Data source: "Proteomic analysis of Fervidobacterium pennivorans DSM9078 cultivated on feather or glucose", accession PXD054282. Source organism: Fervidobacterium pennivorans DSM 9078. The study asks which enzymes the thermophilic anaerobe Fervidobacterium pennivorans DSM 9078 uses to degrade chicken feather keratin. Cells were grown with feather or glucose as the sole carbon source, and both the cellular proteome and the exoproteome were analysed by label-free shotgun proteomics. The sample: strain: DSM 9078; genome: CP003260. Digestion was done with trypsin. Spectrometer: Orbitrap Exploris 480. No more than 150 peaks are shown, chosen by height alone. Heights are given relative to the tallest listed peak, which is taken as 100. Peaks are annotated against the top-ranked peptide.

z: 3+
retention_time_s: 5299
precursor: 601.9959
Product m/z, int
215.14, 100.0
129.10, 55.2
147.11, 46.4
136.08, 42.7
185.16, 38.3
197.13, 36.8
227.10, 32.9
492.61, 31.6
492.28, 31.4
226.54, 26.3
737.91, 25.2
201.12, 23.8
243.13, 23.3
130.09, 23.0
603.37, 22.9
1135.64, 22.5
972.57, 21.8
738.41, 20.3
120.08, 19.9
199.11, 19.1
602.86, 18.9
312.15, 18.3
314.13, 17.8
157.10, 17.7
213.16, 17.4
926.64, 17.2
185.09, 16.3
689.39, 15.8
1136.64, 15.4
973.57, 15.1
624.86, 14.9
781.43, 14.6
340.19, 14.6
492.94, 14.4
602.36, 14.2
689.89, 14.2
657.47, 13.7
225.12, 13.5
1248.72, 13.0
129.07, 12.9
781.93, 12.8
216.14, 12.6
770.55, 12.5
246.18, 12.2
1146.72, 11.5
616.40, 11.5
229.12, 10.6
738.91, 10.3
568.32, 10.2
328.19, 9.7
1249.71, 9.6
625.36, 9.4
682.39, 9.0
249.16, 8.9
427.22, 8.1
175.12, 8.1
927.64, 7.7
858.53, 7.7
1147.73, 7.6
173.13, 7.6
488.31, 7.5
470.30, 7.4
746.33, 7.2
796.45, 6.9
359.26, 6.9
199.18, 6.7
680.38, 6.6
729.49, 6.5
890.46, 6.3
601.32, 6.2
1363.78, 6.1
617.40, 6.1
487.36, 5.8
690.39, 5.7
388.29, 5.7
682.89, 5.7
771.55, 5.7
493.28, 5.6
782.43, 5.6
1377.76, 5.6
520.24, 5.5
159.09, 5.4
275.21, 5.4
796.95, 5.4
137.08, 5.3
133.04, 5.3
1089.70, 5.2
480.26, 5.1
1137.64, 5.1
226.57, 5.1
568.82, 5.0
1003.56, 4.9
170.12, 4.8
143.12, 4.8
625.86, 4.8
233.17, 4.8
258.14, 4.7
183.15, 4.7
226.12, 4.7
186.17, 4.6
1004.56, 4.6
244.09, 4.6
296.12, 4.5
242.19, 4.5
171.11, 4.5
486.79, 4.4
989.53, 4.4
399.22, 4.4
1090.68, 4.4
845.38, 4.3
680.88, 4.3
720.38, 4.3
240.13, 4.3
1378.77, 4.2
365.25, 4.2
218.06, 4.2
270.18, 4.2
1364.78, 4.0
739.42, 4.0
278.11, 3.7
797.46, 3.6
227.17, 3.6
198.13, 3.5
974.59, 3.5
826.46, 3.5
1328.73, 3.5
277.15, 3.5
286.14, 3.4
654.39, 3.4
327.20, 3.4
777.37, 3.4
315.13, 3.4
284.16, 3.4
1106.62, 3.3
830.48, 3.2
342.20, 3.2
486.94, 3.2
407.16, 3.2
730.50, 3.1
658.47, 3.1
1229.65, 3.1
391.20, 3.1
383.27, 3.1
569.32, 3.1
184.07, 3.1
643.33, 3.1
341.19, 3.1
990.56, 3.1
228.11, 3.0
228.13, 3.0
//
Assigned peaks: 147.11 y1 +K; 246.18 y2 +V; 359.26 y3 +L; 488.31 y4 +E; 616.40 y5 +K; 729.49 y6 +I; 365.25 y6++; 858.53 y7 +E; 972.57 y8 +N; 486.79 y8++; 1135.64 y9 +Y; 568.32 y9++; 1248.72 y10 +L; 624.86 y10++; 1377.76 y11 +E; 689.39 y11++; 737.91 y12++ +P; 492.28 y12+++; 781.43 y13++ +S; 243.13 b2 +EI; 427.22 b4 +SP; 129.10 y1-H2O; 130.09 y1-NH3; 470.30 y4-H2O; 680.38 y11-H2O++; 225.12 b2-H2O; 312.15 b3-H2O; 215.14 a2; 399.22 a4; 296.12 int. SPE-H2O; 314.13 int. SPE; 340.19 int. PEL; 342.20 int. ELV; 391.20 int. LYN; 407.16 int. YNE; 520.24 int. ELYN; 746.33 int. PELYNE; 136.08 imm(Y); 137.08 imm(Y) isotope; 216.14 a2 isotope; 315.13 int. SPE isotope; 341.19 int. PEL isotope; 492.61 y12+++ isotope; 492.94 y12+++ 2nd isotope; 493.28 y12+++ 3rd isotope; 568.82 y9++ isotope; 569.32 y9++ 2nd isotope; 617.40 y5 isotope; 625.36 y10++ isotope; 625.86 y10++ 2nd isotope; 680.88 y11-H2O++ isotope; 689.89 y11++ isotope; 690.39 y11++ 2nd isotope; 730.50 y6 isotope; 738.41 y12++ isotope; 738.91 y12++ 2nd isotope; 739.42 y12++ 3rd isotope; 781.93 y13++ isotope; 782.43 y13++ 2nd isotope; 973.57 y8 isotope; 1136.64 y9 isotope; 1137.64 y9 2nd isotope; 1378.77 y11 isotope
Peptide: EISPELYNEIKELVK
Probability: 99%
Modified residues: none
Bond coverage: 13 of 14
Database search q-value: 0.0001
Precursor neutral mass: 1802.966 Da
Likely interfering peptide: VLDIGC(+57.02)GYGVIGIVLKK (3+, m/z 602.02): 213.16 b2; 275.21 y2; 328.19 b3; 388.29 y3; 487.36 y4; 657.47 y6; 770.55 y7; 926.64 y9; 1089.70 y10; 1146.72 y11; 1363.78 y13